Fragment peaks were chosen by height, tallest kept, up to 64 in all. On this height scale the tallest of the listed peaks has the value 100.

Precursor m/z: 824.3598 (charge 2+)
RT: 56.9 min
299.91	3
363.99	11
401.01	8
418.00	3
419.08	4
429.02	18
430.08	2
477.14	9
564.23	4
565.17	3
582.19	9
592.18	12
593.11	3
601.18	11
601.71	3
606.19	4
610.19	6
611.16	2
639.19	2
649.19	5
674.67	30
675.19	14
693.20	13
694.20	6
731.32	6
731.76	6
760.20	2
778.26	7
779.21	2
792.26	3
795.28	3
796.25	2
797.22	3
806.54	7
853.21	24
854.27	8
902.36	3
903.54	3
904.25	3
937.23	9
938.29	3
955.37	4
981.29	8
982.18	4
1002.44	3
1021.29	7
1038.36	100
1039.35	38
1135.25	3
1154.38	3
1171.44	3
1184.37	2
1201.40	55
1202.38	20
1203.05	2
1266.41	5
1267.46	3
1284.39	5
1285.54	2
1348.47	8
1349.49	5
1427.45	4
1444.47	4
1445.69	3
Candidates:
  EGLFYGQC[+57.0215]SELC[+57.0215]GK, probability 0.99
Mass error: -1.1 ppm | Matched intensity: 85% | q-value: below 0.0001 | Measured neutral mass: 1646.705 Da
Annotated peaks:
299.91	b3
363.99	y3
419.08	a4
429.02	b4-H2O
477.14	y4
582.19	a5
592.18	b5-H2O
593.11	b5-H2O 13C
601.18	y10++
606.19	y5
610.19	b5
611.16	b5 13C
639.19	a6
649.19	b6-H2O
674.67	y11++
693.20	y6
694.20	y6 13C
731.32	y12++
778.26	b7-NH3
779.21	b7-NH3 13C
795.28	b7
796.25	b7 13C
853.21	y7
854.27	y7 13C
937.23	b8-H2O
955.37	b8
981.29	y8
982.18	y8 13C
1021.29	y9-NH3
1038.36	y9
1039.35	y9 13C
1154.38	b10-NH3
1171.44	b10
1184.37	y10-NH3
1201.40	y10
1202.38	y10 13C
1266.41	b11-H2O
1284.39	b11
1285.54	b11 13C
1348.47	y11
1349.49	y11 13C
1427.45	b12-NH3
1444.47	b12

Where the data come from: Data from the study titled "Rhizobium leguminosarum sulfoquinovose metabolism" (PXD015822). The biological material was derived from Rhizobium cf. leguminosarum. Recorded for this sample: material: whole cell lysate; treatment: sulfoquinovose. Digestion enzyme: trypsin. Instrument: LTQ Orbitrap Elite (fragmentation by CID). The fragment scans are low resolution (about ±0.5 m/z).